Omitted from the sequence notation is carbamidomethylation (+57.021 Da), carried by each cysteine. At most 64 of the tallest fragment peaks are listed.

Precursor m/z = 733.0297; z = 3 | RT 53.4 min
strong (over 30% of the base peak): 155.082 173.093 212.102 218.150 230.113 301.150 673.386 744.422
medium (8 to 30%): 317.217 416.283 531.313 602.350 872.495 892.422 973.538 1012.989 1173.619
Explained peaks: {"b(2)-H2O": 155.082, "b(2)": 173.093, "b(3)-H2O": 212.102, "y(2)": 218.150, "b(3)": 230.113, "b(4)": 301.150, "y(3)": 317.217, "y(4)": 416.283, "y(5)": 531.313, "y(6)": 602.350, "y(7)": 673.386, "y(8)": 744.422, "y(17)++": 892.422, "y(10)": 973.538, "y(20)++": 1012.989, "y(12)": 1173.619}
Sequences that fit:
- ATGALTDEHQAETQAAADVVAK (99%)
Calculated monoisotopic mass: 2196.0659 Da
Protein match: Pyruvate dehydrogenase E1 component alpha subunit (MLI01_08530, A0A4Y4B2K8)
Order not fixed by the main ion series: A1-T2, T6-Q10, A11-E12, T13-Q14, A21-K22

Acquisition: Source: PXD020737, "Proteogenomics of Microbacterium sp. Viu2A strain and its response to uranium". The material is from Microbacterium sp. Sample conditions: strain: Viu2A. The protease here was trypsin. These spectra were measured on Q Exactive HF.